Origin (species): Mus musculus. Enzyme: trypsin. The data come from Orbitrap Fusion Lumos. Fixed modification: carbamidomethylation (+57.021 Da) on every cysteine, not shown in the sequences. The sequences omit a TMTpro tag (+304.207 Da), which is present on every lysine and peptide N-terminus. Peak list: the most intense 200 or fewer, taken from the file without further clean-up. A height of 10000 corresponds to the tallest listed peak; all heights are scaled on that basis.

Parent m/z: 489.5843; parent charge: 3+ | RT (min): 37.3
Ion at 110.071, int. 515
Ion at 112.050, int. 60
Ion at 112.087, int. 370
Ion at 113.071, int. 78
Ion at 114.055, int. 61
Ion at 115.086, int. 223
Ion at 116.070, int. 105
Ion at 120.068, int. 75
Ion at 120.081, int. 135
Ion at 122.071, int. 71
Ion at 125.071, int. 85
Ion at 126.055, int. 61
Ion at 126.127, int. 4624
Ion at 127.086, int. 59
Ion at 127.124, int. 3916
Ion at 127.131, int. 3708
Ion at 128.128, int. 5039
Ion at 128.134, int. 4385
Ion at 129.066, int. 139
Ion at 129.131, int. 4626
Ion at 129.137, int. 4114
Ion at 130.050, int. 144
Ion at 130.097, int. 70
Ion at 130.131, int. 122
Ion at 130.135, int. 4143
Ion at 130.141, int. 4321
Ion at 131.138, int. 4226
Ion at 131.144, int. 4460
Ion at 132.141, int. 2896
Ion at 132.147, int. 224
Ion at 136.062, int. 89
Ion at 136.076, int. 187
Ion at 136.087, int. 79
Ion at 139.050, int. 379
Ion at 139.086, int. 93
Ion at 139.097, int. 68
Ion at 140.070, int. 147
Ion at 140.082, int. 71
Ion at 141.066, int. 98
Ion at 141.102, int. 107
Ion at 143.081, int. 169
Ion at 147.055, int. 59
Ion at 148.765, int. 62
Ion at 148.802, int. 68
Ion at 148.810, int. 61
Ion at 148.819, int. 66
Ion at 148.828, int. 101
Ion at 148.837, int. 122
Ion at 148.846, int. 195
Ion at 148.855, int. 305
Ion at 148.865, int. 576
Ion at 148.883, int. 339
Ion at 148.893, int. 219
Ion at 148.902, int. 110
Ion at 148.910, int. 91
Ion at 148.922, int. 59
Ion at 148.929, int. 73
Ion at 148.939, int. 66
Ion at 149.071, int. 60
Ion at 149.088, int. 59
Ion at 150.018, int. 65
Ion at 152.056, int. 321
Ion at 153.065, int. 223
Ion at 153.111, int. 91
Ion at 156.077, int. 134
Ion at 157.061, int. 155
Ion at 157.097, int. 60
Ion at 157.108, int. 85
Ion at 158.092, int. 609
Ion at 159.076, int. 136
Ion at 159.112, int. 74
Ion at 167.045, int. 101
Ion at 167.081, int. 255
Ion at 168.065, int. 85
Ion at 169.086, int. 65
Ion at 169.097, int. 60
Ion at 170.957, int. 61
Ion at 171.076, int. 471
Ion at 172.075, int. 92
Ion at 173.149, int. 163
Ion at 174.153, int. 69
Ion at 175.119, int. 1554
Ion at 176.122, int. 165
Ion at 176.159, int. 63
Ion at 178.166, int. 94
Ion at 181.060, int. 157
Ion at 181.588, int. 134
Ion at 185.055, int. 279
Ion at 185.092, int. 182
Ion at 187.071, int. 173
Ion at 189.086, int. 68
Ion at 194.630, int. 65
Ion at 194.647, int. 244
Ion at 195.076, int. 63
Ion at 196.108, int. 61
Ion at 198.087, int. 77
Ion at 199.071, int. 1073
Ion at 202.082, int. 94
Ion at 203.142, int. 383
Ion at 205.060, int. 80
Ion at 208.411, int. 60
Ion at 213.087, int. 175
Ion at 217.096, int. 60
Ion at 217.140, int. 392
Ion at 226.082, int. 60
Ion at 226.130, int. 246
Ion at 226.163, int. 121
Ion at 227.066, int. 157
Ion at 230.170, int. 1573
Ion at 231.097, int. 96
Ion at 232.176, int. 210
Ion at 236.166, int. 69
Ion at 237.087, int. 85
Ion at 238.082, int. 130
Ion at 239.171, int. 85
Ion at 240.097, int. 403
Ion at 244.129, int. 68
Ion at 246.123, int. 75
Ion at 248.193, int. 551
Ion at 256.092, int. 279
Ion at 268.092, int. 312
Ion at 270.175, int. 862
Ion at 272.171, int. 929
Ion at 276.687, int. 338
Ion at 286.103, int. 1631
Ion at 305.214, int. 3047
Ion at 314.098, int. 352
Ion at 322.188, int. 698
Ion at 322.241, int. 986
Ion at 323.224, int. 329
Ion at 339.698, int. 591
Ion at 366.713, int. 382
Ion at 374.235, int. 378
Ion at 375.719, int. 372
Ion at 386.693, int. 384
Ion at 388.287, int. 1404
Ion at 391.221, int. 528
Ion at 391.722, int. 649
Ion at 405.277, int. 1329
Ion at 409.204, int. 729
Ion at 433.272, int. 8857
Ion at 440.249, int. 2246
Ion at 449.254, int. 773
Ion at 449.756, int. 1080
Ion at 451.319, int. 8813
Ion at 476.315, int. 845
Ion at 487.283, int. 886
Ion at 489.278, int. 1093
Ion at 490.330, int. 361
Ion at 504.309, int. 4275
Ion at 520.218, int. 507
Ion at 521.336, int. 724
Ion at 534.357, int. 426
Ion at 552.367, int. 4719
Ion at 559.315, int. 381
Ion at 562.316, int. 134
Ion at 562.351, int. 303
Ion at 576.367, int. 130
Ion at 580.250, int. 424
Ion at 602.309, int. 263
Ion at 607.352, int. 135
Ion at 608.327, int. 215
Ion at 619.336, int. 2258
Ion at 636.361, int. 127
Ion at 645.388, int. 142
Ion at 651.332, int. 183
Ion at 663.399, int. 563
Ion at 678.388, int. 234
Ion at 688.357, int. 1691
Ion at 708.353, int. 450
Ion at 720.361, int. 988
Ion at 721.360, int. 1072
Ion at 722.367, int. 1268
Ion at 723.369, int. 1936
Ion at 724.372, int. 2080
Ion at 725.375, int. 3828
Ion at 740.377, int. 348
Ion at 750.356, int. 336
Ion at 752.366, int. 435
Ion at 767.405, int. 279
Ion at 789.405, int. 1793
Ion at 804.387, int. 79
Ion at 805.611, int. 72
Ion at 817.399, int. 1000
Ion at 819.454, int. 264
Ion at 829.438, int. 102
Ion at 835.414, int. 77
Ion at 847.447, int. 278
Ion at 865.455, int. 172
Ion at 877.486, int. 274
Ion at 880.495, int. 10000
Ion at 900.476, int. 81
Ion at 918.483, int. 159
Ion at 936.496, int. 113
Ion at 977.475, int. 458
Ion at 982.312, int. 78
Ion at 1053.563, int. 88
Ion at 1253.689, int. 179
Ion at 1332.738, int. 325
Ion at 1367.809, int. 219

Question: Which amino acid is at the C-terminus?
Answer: That is lysine (K).

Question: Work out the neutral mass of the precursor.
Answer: From (m/z − 1.00728) × 3 we get 1465.731 Da.

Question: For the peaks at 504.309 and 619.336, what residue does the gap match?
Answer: gap=115.027; residue=aspartate (D); residue mass=115.027

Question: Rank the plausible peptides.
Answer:
- QADS[Phospho]ETK (prob. 0.99)

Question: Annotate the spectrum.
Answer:
126.127	reporter
127.124	reporter
127.131	reporter
128.128	reporter
128.134	reporter
129.131	reporter
129.137	reporter
130.131	reporter
130.135	reporter
130.141	reporter
131.138	reporter
131.144	reporter
132.141	reporter
132.147	reporter
226.163	y1^2+
276.687	y2^2+
305.214	tag ion
375.719	y4-98^2+
405.277	a1
433.272	b1
451.319	y1
476.315	a2
487.283	b2-17
504.309	b2
534.357	y2-18
552.367	y2
602.309	b3-17
619.336	b3
663.399	y3-18
688.357	b4-98
817.399	b5-98
865.455	y5-98
936.496	y6-98